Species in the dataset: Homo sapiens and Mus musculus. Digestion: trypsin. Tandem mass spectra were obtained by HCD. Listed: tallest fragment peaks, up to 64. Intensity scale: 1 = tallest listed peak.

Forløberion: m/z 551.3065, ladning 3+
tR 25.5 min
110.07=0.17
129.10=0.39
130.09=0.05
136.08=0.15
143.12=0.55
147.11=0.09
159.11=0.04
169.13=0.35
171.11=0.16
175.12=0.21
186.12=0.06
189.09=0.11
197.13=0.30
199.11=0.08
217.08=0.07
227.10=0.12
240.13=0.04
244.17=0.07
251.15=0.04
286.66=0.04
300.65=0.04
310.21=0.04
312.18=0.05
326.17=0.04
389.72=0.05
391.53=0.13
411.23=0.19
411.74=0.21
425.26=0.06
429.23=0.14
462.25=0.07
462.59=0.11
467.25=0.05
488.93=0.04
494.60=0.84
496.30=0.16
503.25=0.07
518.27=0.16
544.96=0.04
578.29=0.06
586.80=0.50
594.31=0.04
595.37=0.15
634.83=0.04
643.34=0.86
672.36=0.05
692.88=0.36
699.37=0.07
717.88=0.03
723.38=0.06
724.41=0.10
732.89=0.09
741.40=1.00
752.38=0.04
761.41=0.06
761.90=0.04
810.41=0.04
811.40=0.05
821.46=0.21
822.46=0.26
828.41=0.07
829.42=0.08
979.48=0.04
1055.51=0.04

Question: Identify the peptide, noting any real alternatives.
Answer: AVPVIHQEGNRLYR
How sure: very high
Close rivals: n/a

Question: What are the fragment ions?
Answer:
mz,ion
175.12,y1
389.72,y6++
518.27,y8++
586.80,y9++
643.34,y10++
692.88,y11++
462.25,y11+++
741.40,y12++
494.60,y12+++
171.11,b2
761.41,y6-NH3
578.29,y9-NH3++
634.83,y10-NH3++
732.89,y12-NH3++
429.23,b8-NH3++
143.12,a2
169.13,internal VP-CO
197.13,internal VP
251.15,internal IH
310.21,internal PVI
110.07,immonium H
136.08,immonium Y
462.59,y11+++ M+1
Probable co-eluting peptide: DTGKTPVEPEVAIHR (3+), giving b2 217.08, y2 312.18, y3 425.26, y4 496.30, b5 503.25, y5 595.37, b7 699.37, y6 724.41, y7 821.46, b8 828.41